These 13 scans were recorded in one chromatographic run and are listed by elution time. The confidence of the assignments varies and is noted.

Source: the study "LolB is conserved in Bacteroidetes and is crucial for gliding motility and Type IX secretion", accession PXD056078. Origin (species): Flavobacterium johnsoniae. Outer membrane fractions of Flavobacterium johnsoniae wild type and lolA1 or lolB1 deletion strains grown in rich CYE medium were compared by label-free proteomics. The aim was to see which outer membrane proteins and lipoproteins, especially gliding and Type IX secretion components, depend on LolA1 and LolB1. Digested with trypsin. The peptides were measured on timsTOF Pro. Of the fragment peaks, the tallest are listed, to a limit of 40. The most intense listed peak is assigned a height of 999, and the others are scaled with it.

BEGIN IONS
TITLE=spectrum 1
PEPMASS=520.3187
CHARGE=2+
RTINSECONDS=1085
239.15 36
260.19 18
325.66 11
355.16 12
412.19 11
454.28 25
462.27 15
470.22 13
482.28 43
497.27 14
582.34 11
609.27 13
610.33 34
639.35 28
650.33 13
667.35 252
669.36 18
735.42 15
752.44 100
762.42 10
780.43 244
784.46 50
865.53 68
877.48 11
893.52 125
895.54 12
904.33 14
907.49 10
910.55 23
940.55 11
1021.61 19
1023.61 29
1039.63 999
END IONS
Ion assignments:
- 239.15: b2-NH3
- 260.19: y2
- 325.66: b6-NH3^2
- 355.16: internal PEQ
- 454.28: a4
- 462.27: y8-NH3^2
- 482.28: b4
- 610.33: b5
- 650.33: b6-NH3
- 667.35: b6
- 762.42: b7-H2O
- 780.43: b7
- 784.46: y7
- 865.53: a8
- 893.52: b8
- 940.55: y8
- 1039.63: precursor
First choice: VRPEQGLLK
Estimated probability: 0.99
Formula: C46H82N14O13; Bond coverage: 7 of 8; Precursor neutral mass: 1038.623 Da; Order not fixed by the main ion series: P3-E4

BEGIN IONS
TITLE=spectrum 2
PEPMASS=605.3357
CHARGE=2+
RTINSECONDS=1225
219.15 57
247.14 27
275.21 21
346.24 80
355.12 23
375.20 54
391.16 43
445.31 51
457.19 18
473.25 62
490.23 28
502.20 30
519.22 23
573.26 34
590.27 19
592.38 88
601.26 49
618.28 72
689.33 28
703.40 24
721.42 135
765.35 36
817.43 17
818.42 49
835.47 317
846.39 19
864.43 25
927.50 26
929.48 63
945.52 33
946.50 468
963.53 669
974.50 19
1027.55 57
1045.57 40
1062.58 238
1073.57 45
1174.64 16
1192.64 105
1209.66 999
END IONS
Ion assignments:
- 219.15: a2
- 247.14: b2
- 275.21: y2
- 346.24: y3
- 375.20: b3
- 391.16: internal NEF
- 445.31: y4
- 473.25: y8-H2O^2
- 490.23: internal NEFV
- 519.22: internal QNEF
- 592.38: y5
- 601.26: b5-NH3
- 618.28: b5
- 703.40: y6-H2O
- 721.42: y6
- 765.35: b6
- 835.47: y7
- 864.43: b7
- 945.52: y8-H2O
- 946.50: y8-NH3
- 963.53: y8
- 1045.57: y9-NH3
- 1062.58: y9
- 1209.66: precursor
First choice: FVQNEFVAKK
Estimated probability: 0.99
Formula: C57H88N14O15; Bond coverage: 8 of 9; Precursor neutral mass: 1208.657 Da; Order not fixed by the main ion series: none

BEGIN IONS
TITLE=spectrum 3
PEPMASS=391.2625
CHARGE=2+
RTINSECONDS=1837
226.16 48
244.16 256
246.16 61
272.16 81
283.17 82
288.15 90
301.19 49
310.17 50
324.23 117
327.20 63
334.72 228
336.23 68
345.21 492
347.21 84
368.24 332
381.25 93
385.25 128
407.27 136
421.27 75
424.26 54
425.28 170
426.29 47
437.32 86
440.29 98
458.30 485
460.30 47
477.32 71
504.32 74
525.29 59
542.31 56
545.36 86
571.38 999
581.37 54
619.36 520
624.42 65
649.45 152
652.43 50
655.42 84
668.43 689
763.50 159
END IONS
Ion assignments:
- 226.16: y2-H2O
- 244.16: y2
- 324.23: b3
- 327.20: y3-H2O
- 334.72: y6^2
- 345.21: y3
- 425.28: internal PIIT
- 437.32: b4
- 440.29: y4-H2O
- 458.30: y4
- 571.38: y5
- 668.43: y6
First choice: LPIITPK
Estimated probability: 0.99
Formula: C38H68N8O9; Bond coverage: 5 of 6; Precursor neutral mass: 780.510 Da; Order not fixed by the main ion series: P6-K7

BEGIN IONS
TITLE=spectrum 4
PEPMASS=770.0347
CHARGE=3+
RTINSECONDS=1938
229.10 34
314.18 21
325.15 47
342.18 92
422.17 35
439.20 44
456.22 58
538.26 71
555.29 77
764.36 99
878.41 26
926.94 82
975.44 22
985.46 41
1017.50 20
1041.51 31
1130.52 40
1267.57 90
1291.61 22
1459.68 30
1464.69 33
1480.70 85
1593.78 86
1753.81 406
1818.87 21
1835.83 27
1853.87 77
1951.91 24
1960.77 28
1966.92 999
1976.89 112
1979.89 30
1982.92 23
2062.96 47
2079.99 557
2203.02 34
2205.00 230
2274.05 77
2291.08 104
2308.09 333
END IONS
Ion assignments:
- 229.10: b2
- 314.18: a3
- 325.15: b3-NH3
- 342.18: b3
- 439.20: b4-NH3
- 456.22: b4
- 538.26: b5-NH3
- 555.29: b5
- 764.36: precursor-NH3^3
- 926.94: y15^2
- 975.44: y16-NH3^2
- 1041.51: b9
- 1130.52: y9
- 1267.57: y10
- 1480.70: y12
- 1593.78: y13
- 1753.81: y14
- 1835.83: y15-NH3
- 1966.92: y16
- 2062.96: y17-NH3
- 2079.99: y17
- 2308.09: precursor
First choice: NNINVC[Carbamidomethyl]INVHNSYNYVNTR
Estimated probability: 0.90
Formula: C97H150N32O32S; Bond coverage: 8 of 18; Precursor neutral mass: 2307.082 Da; Order not fixed by the main ion series: N8-V9, N11-R19

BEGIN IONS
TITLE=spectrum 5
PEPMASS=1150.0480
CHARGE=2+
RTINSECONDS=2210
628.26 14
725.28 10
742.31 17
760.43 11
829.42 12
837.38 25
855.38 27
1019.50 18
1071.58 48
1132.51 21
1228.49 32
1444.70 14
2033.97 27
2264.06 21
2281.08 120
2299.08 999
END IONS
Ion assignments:
- 628.26: b5
- 725.28: b6-NH3
- 742.31: b6
- 837.38: b7-H2O
- 855.38: b7
- 1071.58: y10
- 1228.49: b11
- 1444.70: y14
- 2299.08: precursor
First choice: YTFTDNIDGSNPNTSNANILK
Estimated probability: 0.60
Other possibilities: none of these (confidence 0.40)
Precursor neutral mass: 2298.081 Da

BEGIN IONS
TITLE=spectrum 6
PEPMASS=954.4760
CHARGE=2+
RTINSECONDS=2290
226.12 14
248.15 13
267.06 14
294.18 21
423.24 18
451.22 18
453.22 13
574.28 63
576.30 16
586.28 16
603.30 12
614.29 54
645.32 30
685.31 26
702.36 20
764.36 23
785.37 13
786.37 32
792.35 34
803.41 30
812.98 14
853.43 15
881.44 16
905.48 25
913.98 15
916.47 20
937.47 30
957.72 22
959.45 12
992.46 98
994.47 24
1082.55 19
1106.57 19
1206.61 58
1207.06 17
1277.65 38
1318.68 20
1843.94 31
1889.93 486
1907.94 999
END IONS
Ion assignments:
- 226.12: b2
- 248.15: y2
- 451.22: b4-NH3
- 453.22: y8^2
- 574.28: y5
- 614.29: b5-NH3
- 645.32: y6
- 685.31: b6-NH3
- 702.36: b6
- 785.37: y14^2
- 786.37: b7-NH3
- 792.35: y7
- 881.44: y16-H2O^2
- 916.47: b8
- 992.46: y9
- 1206.61: y11
- 1277.65: y12
- 1907.94: precursor
First choice: QPLEYATISIM[Oxidation]APNDTK
Estimated probability: 0.99
Formula: C83H134N20O29S; Bond coverage: 10 of 16; Precursor neutral mass: 1906.937 Da; Order not fixed by the main ion series: Q1-P2, E4-Y5, T7-I8, P13-D15, T16-K17

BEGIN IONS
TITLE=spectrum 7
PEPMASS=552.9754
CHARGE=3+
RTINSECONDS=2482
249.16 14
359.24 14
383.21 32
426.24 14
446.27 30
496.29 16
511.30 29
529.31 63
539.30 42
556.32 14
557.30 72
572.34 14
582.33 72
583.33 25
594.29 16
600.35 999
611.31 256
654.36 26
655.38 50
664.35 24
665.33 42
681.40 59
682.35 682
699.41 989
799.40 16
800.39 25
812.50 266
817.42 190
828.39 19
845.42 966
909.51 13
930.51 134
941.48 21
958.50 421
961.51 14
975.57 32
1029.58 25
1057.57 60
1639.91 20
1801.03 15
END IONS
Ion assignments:
- 681.40: b7-H2O
- 682.35: b13^2
- 699.41: b7
- 941.48: y8-NH3
- 958.50: y8
First choice: TGIISNLKTGNYTFK
Estimated probability: 0.35
Other possibilities: none of these (confidence 0.65)
Precursor neutral mass: 1655.904 Da

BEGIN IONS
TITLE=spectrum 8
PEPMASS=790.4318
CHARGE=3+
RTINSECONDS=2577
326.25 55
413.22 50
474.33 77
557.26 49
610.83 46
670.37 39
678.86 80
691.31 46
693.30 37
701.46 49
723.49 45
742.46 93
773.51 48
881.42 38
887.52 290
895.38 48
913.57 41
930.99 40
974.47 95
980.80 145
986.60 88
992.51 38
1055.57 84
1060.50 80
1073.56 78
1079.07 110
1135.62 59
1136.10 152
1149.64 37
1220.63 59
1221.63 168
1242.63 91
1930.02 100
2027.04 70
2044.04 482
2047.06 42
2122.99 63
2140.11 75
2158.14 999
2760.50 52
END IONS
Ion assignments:
- 326.25: b3
- 474.33: y4
- 610.83: b12^2
- 701.46: y6
- 887.52: y8
- 986.60: y9
- 992.51: b10
- 1073.56: b11-H2O
- 1079.07: y20^2
- 1135.62: y21^2
- 1149.64: y10
- 1220.63: b12
- 1930.02: y18
- 2027.04: y19-NH3
- 2044.04: y19
- 2140.11: y20-NH3
First choice: VLINAEGHGTVEYVDANIITIK
Estimated probability: 0.90
Formula: C106H173N27O34; Bond coverage: 10 of 21; Precursor neutral mass: 2368.274 Da; Order not fixed by the main ion series: A5-T10, V11-E12, D15-A16, N17-I18, I19-K22

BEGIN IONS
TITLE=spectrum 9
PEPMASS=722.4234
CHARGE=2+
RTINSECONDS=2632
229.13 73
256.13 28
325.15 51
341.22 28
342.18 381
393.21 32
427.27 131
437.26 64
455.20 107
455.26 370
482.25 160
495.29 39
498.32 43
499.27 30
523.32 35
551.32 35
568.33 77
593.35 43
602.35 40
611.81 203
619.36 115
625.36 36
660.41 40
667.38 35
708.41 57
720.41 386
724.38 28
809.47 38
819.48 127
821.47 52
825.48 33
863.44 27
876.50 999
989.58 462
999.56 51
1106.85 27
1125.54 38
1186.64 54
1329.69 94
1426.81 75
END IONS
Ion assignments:
- 325.15: b3-NH3
- 341.22: internal NLL
- 342.18: b3
- 427.27: a4
- 437.26: b4-H2O
- 455.26: b4
- 495.29: y9^2
- 551.32: b5-NH3
- 568.33: b5
- 619.36: y5
- 625.36: b6
- 720.41: y6
- 819.48: y7
- 825.48: b8
- 876.50: y8
- 989.58: y9
First choice: INNLLGVTPIAYR
Estimated probability: 0.99
Formula: C66H110N18O18; Bond coverage: 6 of 12; Precursor neutral mass: 1442.832 Da; Order not fixed by the main ion series: I1-N3, P9-R13

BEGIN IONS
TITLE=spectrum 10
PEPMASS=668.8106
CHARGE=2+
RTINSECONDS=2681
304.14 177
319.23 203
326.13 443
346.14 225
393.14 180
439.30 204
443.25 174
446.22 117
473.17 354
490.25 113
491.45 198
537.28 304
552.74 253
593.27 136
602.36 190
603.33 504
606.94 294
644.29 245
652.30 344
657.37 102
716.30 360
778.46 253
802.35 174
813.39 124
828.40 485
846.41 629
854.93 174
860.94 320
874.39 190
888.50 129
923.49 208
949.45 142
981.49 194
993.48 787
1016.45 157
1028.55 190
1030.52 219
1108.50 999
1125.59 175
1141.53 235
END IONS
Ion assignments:
- 326.13: b3-H2O
- 603.33: y4
- 716.30: b6-H2O
- 828.40: y6-H2O
- 846.41: y6
- 993.48: y7
- 1016.45: b8-NH3
- 1108.50: y8
First choice: EVDFENLWER
Estimated probability: 0.90
Formula: C60H85N15O20; Bond coverage: 4 of 9; Precursor neutral mass: 1335.607 Da; Order not fixed by the main ion series: E1-V2, E5-N6, L7-R10

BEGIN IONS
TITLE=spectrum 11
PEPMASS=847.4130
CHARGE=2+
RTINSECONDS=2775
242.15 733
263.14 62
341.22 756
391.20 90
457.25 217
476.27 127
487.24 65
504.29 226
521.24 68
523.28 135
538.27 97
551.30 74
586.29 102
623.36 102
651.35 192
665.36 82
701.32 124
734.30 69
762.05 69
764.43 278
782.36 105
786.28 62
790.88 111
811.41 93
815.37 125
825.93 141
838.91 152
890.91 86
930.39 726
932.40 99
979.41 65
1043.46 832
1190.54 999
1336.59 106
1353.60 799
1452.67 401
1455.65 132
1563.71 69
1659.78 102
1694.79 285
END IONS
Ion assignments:
- 242.15: b2
- 263.14: internal VY
- 341.22: b3
- 391.20: internal QVY
- 457.25: y3
- 504.29: b4
- 586.29: y4
- 623.36: a5
- 651.35: b5
- 701.32: y5
- 764.43: b6
- 782.36: y12-NH3^2
- 790.88: y12^2
- 815.37: y6
- 838.91: precursor-NH3^2
- 930.39: y7
- 1043.46: y8
- 1190.54: y9
- 1336.59: y10-NH3
- 1353.60: y10
- 1452.67: y11
- 1563.71: y12-NH3
First choice: IQVYFIDNDEYFK
Estimated probability: 0.99
Formula: C81H112N16O24; Bond coverage: 10 of 12; Precursor neutral mass: 1692.811 Da; Order not fixed by the main ion series: Y11-K13

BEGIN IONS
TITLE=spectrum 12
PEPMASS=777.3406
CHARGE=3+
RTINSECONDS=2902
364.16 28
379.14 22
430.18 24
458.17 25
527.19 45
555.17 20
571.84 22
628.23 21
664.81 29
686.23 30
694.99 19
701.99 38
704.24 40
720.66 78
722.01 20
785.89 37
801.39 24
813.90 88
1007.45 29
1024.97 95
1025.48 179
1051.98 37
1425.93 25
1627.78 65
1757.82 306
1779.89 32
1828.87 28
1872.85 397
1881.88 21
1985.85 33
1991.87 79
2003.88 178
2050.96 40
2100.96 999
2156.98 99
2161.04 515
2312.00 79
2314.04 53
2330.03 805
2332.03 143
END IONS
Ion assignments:
- 430.18: a5
- 458.17: b5
- 664.81: y11^2
- 686.23: b7-H2O
- 704.24: b7
- 813.90: y14^2
- 1757.82: y15
- 1872.85: y16
- 1985.85: y17-H2O
- 2003.88: y17
- 2100.96: y18
- 2330.03: precursor
First choice: DGGPMDMGQIDADKMYDIVMK
Estimated probability: 0.90
Formula: C97H156N24O34S4; Bond coverage: 6 of 20; Precursor neutral mass: 2329.000 Da; Order not fixed by the main ion series: D1-G3, G8-I10, D11-K21

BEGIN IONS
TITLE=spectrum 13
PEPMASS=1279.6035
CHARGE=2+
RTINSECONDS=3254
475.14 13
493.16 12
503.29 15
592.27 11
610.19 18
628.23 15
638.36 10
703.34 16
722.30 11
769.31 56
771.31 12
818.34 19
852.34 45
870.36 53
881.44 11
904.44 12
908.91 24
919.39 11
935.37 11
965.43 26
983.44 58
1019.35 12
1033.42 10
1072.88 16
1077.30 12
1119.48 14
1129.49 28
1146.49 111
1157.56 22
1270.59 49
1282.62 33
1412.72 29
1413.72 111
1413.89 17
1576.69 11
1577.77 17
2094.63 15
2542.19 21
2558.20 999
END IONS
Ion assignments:
- 475.14: b4-H2O
- 493.16: b4
- 503.29: y4
- 769.31: b6
- 852.34: b7-H2O
- 870.36: b7
- 881.44: y7
- 965.43: b8-H2O
- 983.44: b8
- 1146.49: b9
- 1157.56: y9
- 1270.59: precursor-H2O^2
- 1412.72: y12
- 2558.20: precursor
First choice: FDDDYITLYPSAYLTYNLNEK
Estimated probability: 0.90
Formula: C119H168N24O39; Bond coverage: 8 of 20; Precursor neutral mass: 2557.192 Da; Order not fixed by the main ion series: F1-D4, Y5-I6, P10-A12, Y13-L14, T15-N17, L18-K21